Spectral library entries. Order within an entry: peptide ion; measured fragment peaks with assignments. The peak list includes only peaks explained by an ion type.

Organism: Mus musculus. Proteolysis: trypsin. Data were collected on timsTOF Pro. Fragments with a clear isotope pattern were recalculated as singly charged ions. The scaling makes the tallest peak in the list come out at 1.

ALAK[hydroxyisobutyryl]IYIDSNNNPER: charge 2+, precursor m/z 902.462
- 399.26   0.02 [int. LAK[hydroxyisobutyryl]]
- 442.30   0.03 [a4]
- 470.30   0.10 [b4]
- 515.25   0.04 [y4]
- 583.38   0.13 [b5]
- 746.44   0.04 [b6]
- 801.89   0.04 [y13-NH3++]
- 830.38   0.06 [y7]
- 859.53   0.05 [b7]
- 866.95   0.03 [y14++]
- 945.40   0.14 [y8]
- 1058.50   0.03 [y9]
- 1221.56   0.07 [y10]
- 1548.78   0.06 [y12]
- 1803.91   1.00 [parent]
How sure: 90%

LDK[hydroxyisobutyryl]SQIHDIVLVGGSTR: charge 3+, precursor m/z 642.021
- 420.22   0.02 [y4]
- 477.24   0.10 [y5]
- 576.31   0.08 [y6]
- 689.39   0.07 [y7]
- 788.46   0.03 [y8]
- 1023.51   0.03 [b8]
- 1108.60   0.03 [a9]
- 1136.59   0.07 [b9]
- 1207.67   0.02 [a10]
- 1217.65   0.01 [b10-H2O]
- 1235.66   0.13 [b10]
- 1348.75   0.10 [b11]
- 1419.82   0.01 [a12]
- 1447.81   0.09 [b12]
- 1481.81   0.05 [y14]
- 1504.83   0.03 [b13]
- 1695.94   0.05 [y15]
- 1810.96   0.04 [y16]
- 1924.05   1.00 [parent]
How sure: 90%